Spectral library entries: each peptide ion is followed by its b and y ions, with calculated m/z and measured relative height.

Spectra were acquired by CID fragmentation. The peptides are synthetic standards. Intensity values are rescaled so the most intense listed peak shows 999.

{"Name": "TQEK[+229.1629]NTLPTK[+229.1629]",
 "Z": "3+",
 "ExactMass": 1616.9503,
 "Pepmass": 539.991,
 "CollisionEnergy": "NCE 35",
 "peaks": [[230.114,30,"b2"],[287.692,150,"y3(2+)"],[344.234,40,"y4(2+)"],[359.156,20,"b3"],[376.276,100,"y1"],[394.758,10,"y5(2+)"],[415.732,40,"b5(2+)"],[451.779,20,"y6(2+)"],[466.256,130,"b6(2+)"],[477.323,60,"y2"],[522.798,460,"b7(2+)"],[571.324,10,"b8(2+)"],[574.376,999,"y3"],[621.848,20,"b9(2+)"],[630.408,20,"y7(2+)"],[687.460,100,"y4"],[694.929,30,"y8(2+)"],[716.414,20,"b4"],[788.508,10,"y5"],[931.505,20,"b6"],[1044.589,40,"b7"]]}

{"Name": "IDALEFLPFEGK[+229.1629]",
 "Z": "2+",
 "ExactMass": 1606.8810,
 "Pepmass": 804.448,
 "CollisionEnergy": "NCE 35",
 "peaks": [[229.118,10,"b2"],[300.155,60,"b3"],[376.276,250,"y1"],[413.239,40,"b4"],[433.297,490,"y2"],[460.276,10,"y6(2+)"],[533.810,30,"y7(2+)"],[542.282,110,"b5"],[562.340,250,"y3"],[598.332,40,"y8(2+)"],[654.874,100,"y9(2+)"],[689.350,999,"b6"],[690.392,190,"y10(2+)"],[709.408,200,"y4"],[747.906,90,"y11(2+)"],[899.487,60,"b8"],[919.545,679,"y6"],[1046.556,50,"b9"],[1066.613,360,"y7"],[1175.598,180,"b10"],[1195.656,120,"y8"],[1232.620,110,"b11"],[1379.777,20,"y10"]]}

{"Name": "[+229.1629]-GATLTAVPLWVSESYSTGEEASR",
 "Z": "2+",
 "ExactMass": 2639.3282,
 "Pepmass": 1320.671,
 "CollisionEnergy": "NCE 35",
 "peaks": [[459.276,90,"b3"],[462.231,20,"y4"],[572.361,130,"b4"],[648.295,20,"y6"],[673.408,230,"b5"],[744.445,470,"b6"],[749.342,20,"y7"],[836.374,30,"y8"],[843.514,629,"b7"],[940.567,10,"b8"],[999.438,30,"y9"],[1053.651,60,"b9"],[1086.470,130,"y10"],[1215.512,30,"y11"],[1239.730,30,"b10"],[1302.544,110,"y12"],[1338.798,20,"b11"],[1401.613,110,"y13"],[1554.873,20,"b13"],[1587.692,90,"y14"],[1641.905,10,"b14"],[1700.776,30,"y15"],[1797.829,999,"y16"],[1896.897,110,"y17"],[1967.935,60,"y18"]]}

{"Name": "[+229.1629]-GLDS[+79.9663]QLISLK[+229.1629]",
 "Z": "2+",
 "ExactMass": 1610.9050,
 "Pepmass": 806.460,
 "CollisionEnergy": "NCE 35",
 "peaks": [[287.192,40,"b1"],[376.276,619,"y1"],[400.276,90,"b2"],[465.813,20,"y6(2+)"],[489.360,300,"y2"],[515.303,999,"b3"],[576.392,869,"y3"],[606.826,50,"y8(2+)"],[663.368,80,"y9(2+)"],[682.301,50,"b4"],[689.476,390,"y4"],[810.360,10,"b5"],[923.444,170,"b6"],[930.619,420,"y6"],[1036.528,470,"b7"],[1097.617,470,"y7"],[1123.560,70,"b8"],[1212.644,50,"y8"],[1236.644,90,"b9"],[1325.728,20,"y9"]]}

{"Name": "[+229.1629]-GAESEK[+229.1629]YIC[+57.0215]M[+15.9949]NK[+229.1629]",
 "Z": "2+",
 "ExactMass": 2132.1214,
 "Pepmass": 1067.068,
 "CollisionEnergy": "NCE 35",
 "peaks": [[358.229,74,"b2"],[376.276,259,"y1"],[487.271,426,"b3"],[490.319,185,"y2"],[530.806,55,"b6(2+)"],[574.303,185,"b4"],[612.337,19,"b7(2+)"],[637.354,130,"y3"],[668.879,92,"b8(2+)"],[703.346,684,"b5"],[715.899,240,"y7(2+)"],[748.895,130,"b9(2+)"],[780.420,130,"y8(2+)"],[797.385,407,"y4"],[822.412,74,"b10(2+)"],[823.936,796,"y9(2+)"],[879.434,130,"b11(2+)"],[888.457,148,"y10(2+)"],[910.469,314,"y5"],[923.976,130,"y11(2+)"],[1060.604,92,"b6"],[1073.532,74,"y6"],[1223.667,574,"b7"],[1336.751,999,"b8"],[1430.790,481,"y7"],[1496.782,314,"b9"],[1559.833,55,"y8"],[1643.817,111,"b10"],[1646.865,426,"y9"],[1757.860,259,"b11"],[1775.907,204,"y10"],[1846.944,37,"y11"]]}

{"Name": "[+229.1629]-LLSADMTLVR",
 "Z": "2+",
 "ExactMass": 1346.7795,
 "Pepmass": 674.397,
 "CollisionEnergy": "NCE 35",
 "peaks": [[274.187,10,"y2"],[343.254,240,"b1"],[387.271,10,"y3"],[456.338,170,"b2"],[488.319,20,"y4"],[543.370,80,"b3"],[614.407,60,"b4"],[619.360,999,"y5"],[729.434,929,"b5"],[734.387,50,"y6"],[805.424,70,"y7"],[860.475,80,"b6"],[892.456,280,"y8"],[961.523,150,"b7"],[1005.540,340,"y9"],[1074.607,110,"b8"],[1173.675,120,"b9"]]}

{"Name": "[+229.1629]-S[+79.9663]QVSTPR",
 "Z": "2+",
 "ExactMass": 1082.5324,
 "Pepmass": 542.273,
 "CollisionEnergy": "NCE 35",
 "peaks": [[175.119,180,"y1"],[230.629,230,"y4(2+)"],[272.172,410,"y2"],[344.193,10,"y6(2+)"],[373.219,280,"y3"],[397.169,280,"b1"],[460.251,470,"y4"],[525.227,999,"b2"],[559.320,180,"y5"],[624.296,509,"b3"],[687.378,340,"y6"],[711.328,30,"b4"],[812.375,100,"b5"],[909.428,60,"b6"]]}

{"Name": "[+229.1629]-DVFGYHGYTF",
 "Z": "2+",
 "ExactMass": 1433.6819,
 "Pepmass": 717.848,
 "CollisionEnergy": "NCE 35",
 "peaks": [[267.134,20,"y2"],[345.197,80,"b1"],[444.266,50,"b2"],[474.742,300,"b6(2+)"],[487.219,30,"y4"],[503.253,999,"b7(2+)"],[545.753,20,"y9(2+)"],[584.785,999,"b8(2+)"],[591.334,110,"b3"],[624.278,160,"y5"],[635.309,929,"b9(2+)"],[648.355,80,"b4"],[787.341,20,"y6"],[811.419,440,"b5"],[844.362,30,"y7"],[948.478,220,"b6"],[991.431,30,"y8"],[1005.499,60,"b7"],[1090.499,50,"y9"],[1168.562,30,"b8"]]}

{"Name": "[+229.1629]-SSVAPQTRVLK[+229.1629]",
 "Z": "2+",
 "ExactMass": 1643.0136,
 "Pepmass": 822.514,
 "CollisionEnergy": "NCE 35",
 "peaks": [[317.202,253,"b1"],[376.276,719,"y1"],[404.234,253,"b2"],[489.360,93,"y2"],[503.303,373,"b3"],[528.804,93,"b8(2+)"],[535.848,80,"y7(2+)"],[574.340,266,"b4"],[578.338,160,"b9(2+)"],[588.428,53,"y3"],[620.901,93,"y9(2+)"],[634.880,160,"b10(2+)"],[664.417,27,"y10(2+)"],[671.393,67,"b5"],[744.529,932,"y4"],[799.451,107,"b6"],[845.577,107,"y5"],[900.499,40,"b7"],[973.636,53,"y6"],[1056.600,27,"b8"],[1070.688,999,"y7"],[1141.725,226,"y8"],[1155.668,107,"b9"],[1240.794,160,"y9"],[1268.752,160,"b10"],[1327.826,80,"y10"]]}

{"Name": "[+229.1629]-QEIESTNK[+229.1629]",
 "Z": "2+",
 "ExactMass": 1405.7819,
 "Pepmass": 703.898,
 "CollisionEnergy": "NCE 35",
 "peaks": [[339.703,20,"y4(2+)"],[358.229,400,"b1"],[376.276,470,"y1"],[404.224,40,"y5(2+)"],[460.766,30,"y6(2+)"],[487.271,819,"b2"],[490.319,360,"y2"],[591.366,330,"y3"],[600.355,689,"b3"],[678.398,819,"y4"],[729.398,969,"b4"],[807.441,939,"y5"],[816.430,190,"b5"],[917.478,170,"b6"],[920.525,889,"y6"],[1031.521,350,"b7"],[1049.568,999,"y7"]]}

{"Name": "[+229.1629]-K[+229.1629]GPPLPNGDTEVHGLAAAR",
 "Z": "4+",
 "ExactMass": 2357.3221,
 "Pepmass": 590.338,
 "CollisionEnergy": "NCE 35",
 "peaks": [[175.119,20,"y1"],[194.619,20,"y4(2+)"],[294.218,20,"b1(2+)"],[317.193,30,"y3"],[322.728,20,"b2(2+)"],[348.201,250,"y7(2+)"],[371.255,30,"b3(2+)"],[380.532,50,"y11(3+)"],[388.230,110,"y4"],[397.735,160,"y8(2+)"],[462.257,90,"y9(2+)"],[469.904,20,"y14(3+)"],[476.323,370,"b5(2+)"],[501.314,120,"y5"],[507.599,30,"y15(3+)"],[512.780,350,"y10(2+)"],[524.850,20,"b6(2+)"],[558.336,739,"y6"],[570.294,60,"y11(2+)"],[572.301,120,"y17(3+)"],[581.871,120,"b7(2+)"],[598.805,20,"y12(2+)"],[601.005,170,"b13(3+)"],[610.382,20,"b8(2+)"],[620.012,270,"b14(3+)"],[644.450,60,"b2"],[655.826,20,"y13(2+)"],[657.707,100,"b15(3+)"],[667.895,769,"b9(2+)"],[681.386,120,"b16(3+)"],[695.395,360,"y7"],[704.352,160,"y14(2+)"],[718.419,150,"b10(2+)"],[728.744,80,"b18(3+)"],[760.894,50,"y15(2+)"],[782.940,999,"b11(2+)"],[794.463,70,"y8"],[809.421,30,"y16(2+)"],[832.475,579,"b12(2+)"],[857.947,20,"y17(2+)"],[923.506,30,"y9"],[951.639,70,"b5"],[1024.553,20,"y10"]]}

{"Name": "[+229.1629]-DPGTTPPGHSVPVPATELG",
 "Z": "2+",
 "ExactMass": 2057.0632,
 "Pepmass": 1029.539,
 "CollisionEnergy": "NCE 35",
 "peaks": [[345.197,320,"b1"],[419.214,10,"y4"],[499.271,30,"b3"],[545.280,60,"b9(2+)"],[582.306,30,"y12(2+)"],[587.304,749,"y6"],[588.796,220,"b10(2+)"],[600.319,80,"b4"],[630.833,10,"y13(2+)"],[638.330,160,"b11(2+)"],[686.372,50,"y7"],[701.367,400,"b5"],[736.391,330,"b13(2+)"],[780.407,20,"y16(2+)"],[783.425,470,"y8"],[784.917,160,"b14(2+)"],[798.419,30,"b6"],[820.436,120,"b15(2+)"],[857.444,30,"y18(2+)"],[870.960,60,"b16(2+)"],[882.493,110,"y9"],[895.472,40,"b7"],[935.481,480,"b17(2+)"],[952.494,100,"b8"],[969.525,70,"y10"],[992.023,579,"b18(2+)"],[1089.553,240,"b9"],[1106.584,30,"y11"],[1163.605,40,"y12"],[1176.585,230,"b10"],[1260.658,60,"y13"],[1275.653,999,"b11"],[1357.711,390,"y14"],[1372.706,20,"b12"],[1458.759,40,"y15"],[1471.774,769,"b13"],[1639.864,20,"b15"],[1713.881,350,"y18"]]}

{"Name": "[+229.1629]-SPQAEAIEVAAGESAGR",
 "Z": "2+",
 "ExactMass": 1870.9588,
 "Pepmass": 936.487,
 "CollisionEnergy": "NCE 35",
 "peaks": [[317.202,70,"b1"],[390.210,60,"y4"],[519.252,10,"y5"],[542.314,70,"b3"],[576.274,80,"y6"],[613.351,80,"b4"],[647.311,70,"y7"],[718.348,410,"y8"],[742.393,140,"b5"],[778.389,50,"y16(2+)"],[813.430,130,"b6"],[817.416,999,"y9"],[926.514,50,"b7"],[946.459,100,"y10"],[1055.557,120,"b8"],[1059.543,90,"y11"],[1130.580,160,"y12"],[1154.625,60,"b9"],[1225.663,40,"b10"],[1259.623,90,"y13"],[1296.700,40,"b11"],[1330.660,90,"y14"],[1482.764,30,"b13"],[1555.771,250,"y16"],[1697.854,20,"b16"]]}